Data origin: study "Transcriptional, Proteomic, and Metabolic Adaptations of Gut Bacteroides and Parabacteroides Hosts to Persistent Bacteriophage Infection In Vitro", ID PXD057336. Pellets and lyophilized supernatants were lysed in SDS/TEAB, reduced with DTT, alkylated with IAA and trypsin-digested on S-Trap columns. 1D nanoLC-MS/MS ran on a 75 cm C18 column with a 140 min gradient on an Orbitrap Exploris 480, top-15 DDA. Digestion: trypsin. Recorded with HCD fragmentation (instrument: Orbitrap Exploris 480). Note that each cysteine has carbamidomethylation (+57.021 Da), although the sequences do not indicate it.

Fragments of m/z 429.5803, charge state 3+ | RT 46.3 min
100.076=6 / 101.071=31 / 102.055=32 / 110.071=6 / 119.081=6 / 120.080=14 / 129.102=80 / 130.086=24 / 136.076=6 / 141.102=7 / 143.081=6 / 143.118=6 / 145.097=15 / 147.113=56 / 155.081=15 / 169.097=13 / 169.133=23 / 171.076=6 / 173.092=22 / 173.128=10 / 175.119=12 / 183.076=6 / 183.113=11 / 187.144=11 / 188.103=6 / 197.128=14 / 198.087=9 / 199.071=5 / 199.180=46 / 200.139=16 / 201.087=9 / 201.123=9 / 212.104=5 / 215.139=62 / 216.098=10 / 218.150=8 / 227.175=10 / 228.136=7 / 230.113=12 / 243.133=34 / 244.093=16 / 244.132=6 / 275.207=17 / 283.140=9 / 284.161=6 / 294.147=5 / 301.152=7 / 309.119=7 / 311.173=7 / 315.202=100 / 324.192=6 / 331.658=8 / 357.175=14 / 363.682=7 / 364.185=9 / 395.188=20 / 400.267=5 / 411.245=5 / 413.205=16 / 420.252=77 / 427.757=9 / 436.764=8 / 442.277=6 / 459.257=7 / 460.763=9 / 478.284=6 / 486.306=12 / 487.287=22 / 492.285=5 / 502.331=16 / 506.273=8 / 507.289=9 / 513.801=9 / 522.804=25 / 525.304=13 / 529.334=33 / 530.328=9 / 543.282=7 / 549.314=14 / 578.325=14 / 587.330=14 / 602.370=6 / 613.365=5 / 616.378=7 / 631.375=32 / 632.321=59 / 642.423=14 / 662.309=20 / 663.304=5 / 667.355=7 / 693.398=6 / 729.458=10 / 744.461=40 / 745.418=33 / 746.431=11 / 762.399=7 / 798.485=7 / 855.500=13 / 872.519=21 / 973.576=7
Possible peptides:
1. LEATQLENIKK (0.99)
Calculated mass: 1285.7242 Da
Backbone bonds with an ion: 9 of 10
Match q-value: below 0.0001
Order not fixed by the main ion series: N8-I9
Fragment ions: 101.07 (imm. Q), 102.06 (imm. E), 129.10 (y1-H2O), 130.09 (y1-NH3), 147.11 (y1), 215.14 (a2), 243.13 (b2), 275.21 (y2), 283.14 (internal ATQ-H2O), 301.15 (internal ATQ), 357.18 (internal LEN), 427.76 (y7-H2O 2+), 436.76 (y7 2+), 478.28 (y8-H2O 2+), 487.29 (y8 2+), 502.33 (y4), 513.80 (y9-H2O 2+), 522.80 (y9 2+), 543.28 (b5), 578.33 (y10-H2O 2+), 587.33 (y10 2+), 613.37 (y5-H2O), 631.38 (y5), 744.46 (y6), 855.50 (y7-NH3), 872.52 (y7), 973.58 (y8)